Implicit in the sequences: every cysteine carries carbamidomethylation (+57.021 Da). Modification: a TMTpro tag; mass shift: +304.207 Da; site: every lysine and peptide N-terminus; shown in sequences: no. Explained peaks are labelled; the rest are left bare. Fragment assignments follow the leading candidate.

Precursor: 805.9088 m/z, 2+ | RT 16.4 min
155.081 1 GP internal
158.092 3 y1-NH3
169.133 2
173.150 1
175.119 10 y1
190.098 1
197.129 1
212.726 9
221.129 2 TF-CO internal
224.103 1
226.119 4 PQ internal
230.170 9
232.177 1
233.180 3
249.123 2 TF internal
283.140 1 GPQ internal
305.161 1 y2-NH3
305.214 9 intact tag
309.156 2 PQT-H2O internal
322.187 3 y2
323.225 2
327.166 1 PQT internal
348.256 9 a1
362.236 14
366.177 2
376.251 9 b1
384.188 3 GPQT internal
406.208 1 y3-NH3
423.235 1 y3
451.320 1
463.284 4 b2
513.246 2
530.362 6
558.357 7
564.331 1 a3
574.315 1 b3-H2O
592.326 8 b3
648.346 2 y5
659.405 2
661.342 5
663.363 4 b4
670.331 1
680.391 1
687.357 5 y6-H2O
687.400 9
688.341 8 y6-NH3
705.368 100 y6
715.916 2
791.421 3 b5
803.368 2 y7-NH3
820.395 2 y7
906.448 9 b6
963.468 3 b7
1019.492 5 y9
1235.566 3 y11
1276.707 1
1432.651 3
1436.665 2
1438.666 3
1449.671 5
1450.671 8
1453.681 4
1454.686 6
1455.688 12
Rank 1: ASEAQDGPQTFR
Certainty: 99%
Molecular formula: C62[13C]7H108N18[15N]2O24 | Calculated monoisotopic mass: 1609.8021 Da | Precursor error: +0.6 ppm | Intensity explained: 64% | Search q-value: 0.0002 | From protein: Vacuolar ATPase assembly protein VMA22 (Ccdc115, F7FFC1) | Location: 71-82 | Taxon: Rattus norvegicus | Precursor neutral mass: 1609.803 Da | Residues the ladder does not order: P8-Q9

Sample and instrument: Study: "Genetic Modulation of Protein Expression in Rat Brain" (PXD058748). The sample is from Rattus norvegicus. Sample conditions: material: whole brain. Digest: trypsin. Instrument: Orbitrap Fusion; fragmentation: HCD.